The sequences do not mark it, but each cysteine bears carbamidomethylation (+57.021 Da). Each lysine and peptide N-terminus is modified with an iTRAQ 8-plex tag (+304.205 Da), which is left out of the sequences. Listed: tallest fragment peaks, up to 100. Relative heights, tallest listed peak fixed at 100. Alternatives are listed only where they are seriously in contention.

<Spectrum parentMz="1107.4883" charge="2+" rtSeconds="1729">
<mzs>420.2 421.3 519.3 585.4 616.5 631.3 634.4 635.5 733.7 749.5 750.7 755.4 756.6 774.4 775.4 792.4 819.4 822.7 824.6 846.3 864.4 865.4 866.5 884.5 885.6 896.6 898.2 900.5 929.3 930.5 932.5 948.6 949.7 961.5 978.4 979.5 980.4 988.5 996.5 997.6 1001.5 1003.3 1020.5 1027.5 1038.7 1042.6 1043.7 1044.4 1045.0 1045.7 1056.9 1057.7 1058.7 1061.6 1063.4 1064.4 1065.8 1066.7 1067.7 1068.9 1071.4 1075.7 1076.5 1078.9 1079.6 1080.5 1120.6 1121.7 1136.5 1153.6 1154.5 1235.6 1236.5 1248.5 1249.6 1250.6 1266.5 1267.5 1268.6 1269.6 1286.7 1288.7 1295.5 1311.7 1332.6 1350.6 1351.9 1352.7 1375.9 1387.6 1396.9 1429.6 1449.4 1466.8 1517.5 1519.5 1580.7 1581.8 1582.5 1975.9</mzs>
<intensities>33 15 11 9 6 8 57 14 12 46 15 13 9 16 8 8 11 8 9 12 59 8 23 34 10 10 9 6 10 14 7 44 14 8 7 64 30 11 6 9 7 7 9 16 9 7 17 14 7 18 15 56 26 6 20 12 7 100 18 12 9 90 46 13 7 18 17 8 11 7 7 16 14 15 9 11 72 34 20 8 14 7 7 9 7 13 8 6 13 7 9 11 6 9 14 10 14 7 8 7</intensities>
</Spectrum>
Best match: DVDDDDDGDERVLM(ox)ER
Estimated probability: 0.99
PTMs: oxidation on M14
Explained intensity: 43%
Bonds covered: 10 of 15
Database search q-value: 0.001
Neutral mass: 2212.962 Da
Residues whose order the peaks leave open: G8-D9, R11-E15
Annotated peaks: 1266.5: b9; 979.5: b6; 864.4: b5; 634.4: b3; 749.5: b4; 1076.5: b7-18; 948.6: y7; 1267.5: b9+i; 420.2: b1; 980.4: b6+i; 1120.6: y9; 1235.6: y10; 750.7: b4+i; 1248.5: b9-18; 1236.5: y10+i; 930.5: y7-18; 949.7: y7+i; 1580.7: y13; 635.5: b3+i; 1350.6: y11; 846.3: b5-18; 519.3: b2; 819.4: y6; 1020.5: b15(2+); 1249.6: b9-18+i; 865.4: b5+i; 1121.7: y9+i; 961.5: b6-18; 1581.8: y13+i; 1332.6: y11-18; 616.5: b3-18

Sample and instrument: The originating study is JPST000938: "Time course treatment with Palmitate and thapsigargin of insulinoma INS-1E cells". The sample derives from Rattus rattus. Recorded for this sample: material: INS-1E insulinoma cells; strain: INS-1E. Enzyme used for proteolysis: trypsin. MS2 spectra: CID, acquired on LTQ Orbitrap Velos. Fragments were measured at unit resolution, so match them within 0.5 m/z.